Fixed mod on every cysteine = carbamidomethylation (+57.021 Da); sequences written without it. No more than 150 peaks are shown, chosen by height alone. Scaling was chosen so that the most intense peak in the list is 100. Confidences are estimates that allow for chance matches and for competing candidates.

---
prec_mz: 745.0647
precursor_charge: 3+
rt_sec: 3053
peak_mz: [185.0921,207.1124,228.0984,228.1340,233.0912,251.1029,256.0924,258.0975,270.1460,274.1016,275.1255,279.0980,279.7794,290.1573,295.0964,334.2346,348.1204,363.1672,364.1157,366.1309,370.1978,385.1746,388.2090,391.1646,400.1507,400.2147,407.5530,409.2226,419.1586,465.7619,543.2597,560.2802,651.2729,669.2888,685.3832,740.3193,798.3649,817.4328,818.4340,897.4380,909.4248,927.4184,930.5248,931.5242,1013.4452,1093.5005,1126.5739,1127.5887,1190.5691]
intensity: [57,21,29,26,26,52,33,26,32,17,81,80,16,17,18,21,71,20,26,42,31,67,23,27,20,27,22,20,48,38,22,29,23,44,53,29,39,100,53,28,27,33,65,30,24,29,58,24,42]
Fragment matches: b7 at 817.4328 | b2 at 275.1255 | b8 at 930.5248 | y10-CH4SO at 1126.5739 | b6-H2O at 685.3832 | b7 iso1 at 818.4340 | y10 at 1190.5691 | b8++ at 465.7619 | b3-H2O at 370.1978 | b8 iso1 at 931.5242 | b7-H2O++ at 400.2147 | b3 at 388.2090 | b7++ at 409.2226
Peptide call: HHITLTNLITEETTHVVM[Oxidation]K
Probability correct: 90%
Not ruled out: none in contention
Calculated mass: 2232.1573 Da
Mass error: +6.7 ppm
Bond coverage: 5 of 18
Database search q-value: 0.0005
Protein match: Breast cancer type 1 susceptibility protein (BRCA1, P38398)

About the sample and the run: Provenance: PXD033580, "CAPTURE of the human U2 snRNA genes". The sample was obtained from Homo sapiens. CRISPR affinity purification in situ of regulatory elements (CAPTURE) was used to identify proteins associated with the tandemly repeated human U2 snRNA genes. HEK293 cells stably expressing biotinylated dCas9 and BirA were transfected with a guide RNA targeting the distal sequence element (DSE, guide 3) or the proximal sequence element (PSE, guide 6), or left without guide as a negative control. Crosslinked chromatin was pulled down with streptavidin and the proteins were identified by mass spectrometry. Conditions of this sample: strain: HEK293 stably expressing dCas9BAP and BirA; material: crosslinked chromatin; treatment: DSE guide RNA (G3); time: 24 h after guide transfection; extract: streptavidin pull-down of biotinylated dCas9. The sample was digested using trypsin. Data were collected with HCD fragmentation on Q Exactive.